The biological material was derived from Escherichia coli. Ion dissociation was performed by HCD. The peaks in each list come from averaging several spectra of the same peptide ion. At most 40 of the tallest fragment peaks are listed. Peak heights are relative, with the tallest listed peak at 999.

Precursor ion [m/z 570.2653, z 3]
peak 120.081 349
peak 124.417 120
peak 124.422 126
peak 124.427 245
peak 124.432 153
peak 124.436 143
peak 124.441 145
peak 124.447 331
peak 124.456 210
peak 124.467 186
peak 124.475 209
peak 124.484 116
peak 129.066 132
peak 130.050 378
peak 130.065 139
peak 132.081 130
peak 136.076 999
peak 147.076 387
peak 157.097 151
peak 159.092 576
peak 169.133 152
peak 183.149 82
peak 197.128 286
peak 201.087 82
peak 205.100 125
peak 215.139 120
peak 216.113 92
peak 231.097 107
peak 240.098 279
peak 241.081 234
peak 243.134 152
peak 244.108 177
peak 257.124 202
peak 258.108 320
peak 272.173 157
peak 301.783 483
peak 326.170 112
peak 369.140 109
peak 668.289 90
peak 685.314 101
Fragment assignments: {"y1-H2O": 129.066, "y1-NH3": 130.050, "Y immonium": 136.076, "y1": 147.076, "W immonium": 159.092, "y2-H2O": 257.124, "y2-NH3": 258.108, "b6-NH3": 668.289, "b6": 685.314}
Match: QLEEQGYGWLTEQQ (about even, 60%); another sequence or form (about even, 40%)